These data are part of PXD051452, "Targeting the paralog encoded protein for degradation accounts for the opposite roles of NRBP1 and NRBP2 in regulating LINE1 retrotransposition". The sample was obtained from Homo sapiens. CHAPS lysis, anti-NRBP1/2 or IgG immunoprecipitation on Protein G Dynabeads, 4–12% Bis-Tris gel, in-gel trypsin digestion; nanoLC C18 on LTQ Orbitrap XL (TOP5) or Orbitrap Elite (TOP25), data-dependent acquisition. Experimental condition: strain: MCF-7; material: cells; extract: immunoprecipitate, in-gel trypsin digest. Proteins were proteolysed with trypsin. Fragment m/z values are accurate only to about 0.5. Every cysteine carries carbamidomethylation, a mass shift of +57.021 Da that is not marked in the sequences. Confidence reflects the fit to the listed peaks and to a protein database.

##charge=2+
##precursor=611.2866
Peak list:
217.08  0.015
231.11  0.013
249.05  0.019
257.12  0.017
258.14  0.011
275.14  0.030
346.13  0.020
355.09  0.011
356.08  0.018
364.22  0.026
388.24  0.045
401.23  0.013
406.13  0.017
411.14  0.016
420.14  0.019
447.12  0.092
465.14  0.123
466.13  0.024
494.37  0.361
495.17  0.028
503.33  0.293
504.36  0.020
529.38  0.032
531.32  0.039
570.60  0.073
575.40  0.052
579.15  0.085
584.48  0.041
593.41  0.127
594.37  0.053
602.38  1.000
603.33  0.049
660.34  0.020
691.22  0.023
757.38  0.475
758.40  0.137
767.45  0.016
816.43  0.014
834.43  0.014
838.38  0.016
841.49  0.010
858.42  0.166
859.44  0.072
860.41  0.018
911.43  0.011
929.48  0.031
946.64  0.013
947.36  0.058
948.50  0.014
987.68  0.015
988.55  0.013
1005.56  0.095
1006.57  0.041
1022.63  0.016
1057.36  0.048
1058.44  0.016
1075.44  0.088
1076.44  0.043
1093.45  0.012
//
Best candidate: SEM[Oxidation]TPEE[Methyl]LQK
How sure: likely, 80%
Close rivals: SEM[Oxidation]TPE[Methyl]ELQK [unlikely, 5%]
Too few site-determining ions to place the modification firmly.
Source protein: Small nuclear ribonucleoprotein Sm D2 (SNRPD2, P62316); Residues: 9-18; Protein's organism: Homo sapiens
Peak labels under the best match: y2 (275.14) | y3 (388.24) | y4 (531.32) | y6 (757.38) | y7 (858.42) | y8 (1005.56) | y8(2+) (503.33) | b3 (364.22) | b4 (465.14) | b6 (691.22) | b8 (947.36) | b9 (1075.44) | y8-H2O(2+) (494.37) | b4-H2O (447.12) | b8-H2O (929.48) | b9-H2O (1057.36) | parent-H2O(2+) (602.38) | b4+i (466.13) | y6+i (758.40) | y7+i (859.44) | b8+i (948.50) | y8+i (1006.57) | b9+i (1076.44)